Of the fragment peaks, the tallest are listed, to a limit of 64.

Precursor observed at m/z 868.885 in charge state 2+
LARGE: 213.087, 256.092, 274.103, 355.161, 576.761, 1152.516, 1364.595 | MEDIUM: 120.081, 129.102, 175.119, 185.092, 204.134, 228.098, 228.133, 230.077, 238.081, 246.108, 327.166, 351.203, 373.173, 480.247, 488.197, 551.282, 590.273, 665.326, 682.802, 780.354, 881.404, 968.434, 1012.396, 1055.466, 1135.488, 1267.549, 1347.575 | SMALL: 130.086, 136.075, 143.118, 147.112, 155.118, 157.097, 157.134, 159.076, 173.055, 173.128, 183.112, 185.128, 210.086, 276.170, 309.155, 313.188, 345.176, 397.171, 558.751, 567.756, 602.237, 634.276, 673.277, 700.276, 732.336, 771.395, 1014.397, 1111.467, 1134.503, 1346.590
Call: DGTVPDPSSTDNAE(cam)FK (prob. 0.65)
Fragment annotation:
| m/z | ion |
|---|---|
| 120.081 | imm. F |
| 129.102 | y1-H2O |
| 130.086 | y1-NH3 |
| 147.112 | y1 |
| 157.097 | PS-CO internal |
| 159.076 | GT internal |
| 173.055 | b2 |
| 185.092 | PS internal |
| 213.087 | PD internal |
| 230.077 | DN internal |
| 246.108 | a3 |
| 256.092 | b3-H2O |
| 274.103 | b3 |
| 276.170 | y2-H2O |
| 345.176 | a4 |
| 355.161 | b4-H2O |
| 373.173 | b4 |
| 397.171 | PDPS internal |
| 480.247 | y3 |
| 488.197 | PSSTD internal |
| 551.282 | y4 |
| 567.756 | y10-H2O^2 |
| 576.761 | y10^2 |
| 634.276 | y11^2 |
| 665.326 | y5 |
| 682.802 | y12^2 |
| 732.336 | y13^2 |
| 780.354 | y6 |
| 881.404 | y7 |
| 968.434 | y8 |
| 1055.466 | y9 |
| 1134.503 | y10-H2O |
| 1135.488 | y10-NH3 |
| 1152.516 | y10 |
| 1267.549 | y11 |
| 1346.590 | y12-H2O |
| 1347.575 | y12-NH3 |
| 1364.595 | y12 |

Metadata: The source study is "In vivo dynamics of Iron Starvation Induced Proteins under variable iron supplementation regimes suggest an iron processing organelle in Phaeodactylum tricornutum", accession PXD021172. Biological source: Phaeodactylum tricornutum. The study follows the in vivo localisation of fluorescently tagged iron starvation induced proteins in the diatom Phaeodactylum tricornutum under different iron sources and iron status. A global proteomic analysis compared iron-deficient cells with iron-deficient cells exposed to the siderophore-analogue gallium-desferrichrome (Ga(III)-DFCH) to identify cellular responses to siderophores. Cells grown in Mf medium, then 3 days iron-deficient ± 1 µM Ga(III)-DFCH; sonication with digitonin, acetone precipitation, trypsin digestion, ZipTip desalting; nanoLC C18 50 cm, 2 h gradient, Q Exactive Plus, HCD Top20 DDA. Conditions of this sample: material: cells. The proteins underwent trypsin digestion. Measurements were performed with Q Exactive Plus as the instrument.